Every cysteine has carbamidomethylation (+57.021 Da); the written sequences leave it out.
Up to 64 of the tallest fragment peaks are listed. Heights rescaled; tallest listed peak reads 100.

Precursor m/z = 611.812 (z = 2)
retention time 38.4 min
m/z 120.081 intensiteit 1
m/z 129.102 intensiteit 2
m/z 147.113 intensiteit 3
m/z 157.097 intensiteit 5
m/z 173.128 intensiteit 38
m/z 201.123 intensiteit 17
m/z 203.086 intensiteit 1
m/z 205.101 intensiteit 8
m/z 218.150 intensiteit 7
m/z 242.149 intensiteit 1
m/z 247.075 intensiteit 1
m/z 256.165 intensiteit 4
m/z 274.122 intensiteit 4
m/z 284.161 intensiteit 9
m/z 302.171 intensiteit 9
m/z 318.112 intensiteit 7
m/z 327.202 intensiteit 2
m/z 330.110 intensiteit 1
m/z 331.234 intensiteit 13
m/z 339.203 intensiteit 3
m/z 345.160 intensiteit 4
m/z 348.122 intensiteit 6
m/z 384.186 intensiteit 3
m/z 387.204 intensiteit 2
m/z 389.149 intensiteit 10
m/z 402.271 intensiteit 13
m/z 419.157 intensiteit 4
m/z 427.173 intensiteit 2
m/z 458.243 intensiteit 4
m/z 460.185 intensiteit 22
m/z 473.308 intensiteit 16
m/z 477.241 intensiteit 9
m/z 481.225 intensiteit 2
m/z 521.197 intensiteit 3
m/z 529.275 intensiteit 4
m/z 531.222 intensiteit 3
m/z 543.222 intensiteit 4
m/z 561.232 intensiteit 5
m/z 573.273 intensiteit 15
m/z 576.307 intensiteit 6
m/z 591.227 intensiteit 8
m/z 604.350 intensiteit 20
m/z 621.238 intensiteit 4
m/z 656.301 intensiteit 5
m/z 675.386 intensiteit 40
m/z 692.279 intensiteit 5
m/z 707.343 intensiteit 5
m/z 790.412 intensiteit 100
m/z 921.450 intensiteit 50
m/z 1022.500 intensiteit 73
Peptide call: SLTMDAMAALAK, firm
Mods: none; Chemical formula: C51H91N13O17S2; Intensity explained: 78%; Bond coverage: 10 of 11; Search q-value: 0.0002; Source protein: Citrate synthase (PPAR00522_LOCUS15355, A0A6U0X887); Neutral mass: 1221.609 Da; Order not shown by the fragments: S1-L2
Annotation:
- 790.412: y8
- 1022.500: y10
- 921.450: y9
- 675.386: y7
- 173.128: a2
- 604.350: y6
- 201.123: b2
- 473.308: y5
- 331.234: y3
- 402.271: y4
- 389.149: int DAMA
- 284.161: b3-H2O
- 302.171: b3
- 218.150: y2
- 318.112: int MDA
- 348.122: int TMD
- 345.160: int AMAA
- 274.122: int AMA
- 256.165: int AAL
- 419.157: int TMDA
- 147.113: y1
- 129.102: y1-H2O
- 327.202: int AALA
- 387.204: int MAAL
- 247.075: int MD
- 330.110: int TMD-H2O
- 203.086: int AM

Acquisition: The origin of the sample is Polytomella sp. SAG 198.80. The sample: strain: SAG 198.80; material: cells; medium: HBP medium with butyrate (1 gC/L); time: exponential growth phase. Protein digestion was performed with trypsin. Spectra were acquired on Q Exactive HF.